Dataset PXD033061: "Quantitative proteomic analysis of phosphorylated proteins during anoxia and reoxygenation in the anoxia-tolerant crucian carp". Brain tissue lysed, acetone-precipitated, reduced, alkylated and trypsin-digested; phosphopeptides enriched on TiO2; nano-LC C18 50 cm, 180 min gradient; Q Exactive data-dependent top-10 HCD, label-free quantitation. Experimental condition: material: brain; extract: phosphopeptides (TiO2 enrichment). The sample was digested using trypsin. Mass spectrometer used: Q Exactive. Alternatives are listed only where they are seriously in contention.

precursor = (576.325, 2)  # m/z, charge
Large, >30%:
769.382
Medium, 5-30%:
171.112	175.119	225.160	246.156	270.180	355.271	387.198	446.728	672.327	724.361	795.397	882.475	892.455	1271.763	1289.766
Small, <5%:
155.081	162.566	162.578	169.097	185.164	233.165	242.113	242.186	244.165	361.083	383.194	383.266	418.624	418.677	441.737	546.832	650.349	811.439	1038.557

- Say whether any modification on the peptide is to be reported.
  None to report.

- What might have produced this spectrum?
  IGVLPGLDPDR, probability 0.99

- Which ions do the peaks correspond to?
  155.081 [PG internal] | 171.112 [b2] | 175.119 [y1] | 242.186 [a3] | 270.180 [b3] | 355.271 [a4] | 383.194 [PGLD internal] | 383.266 [b4] | 387.198 [y3] | 441.737 [y8++] | 672.327 [y6] | 769.382 [y7] | 1038.557 [y10]

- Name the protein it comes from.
  Uncharacterized protein LOC113059860 isoform X1 (LOC113059860, A0A6P6LI60, Carassius auratus), residues 270 to 280; the same sequence is also encoded elsewhere (other genes: 1).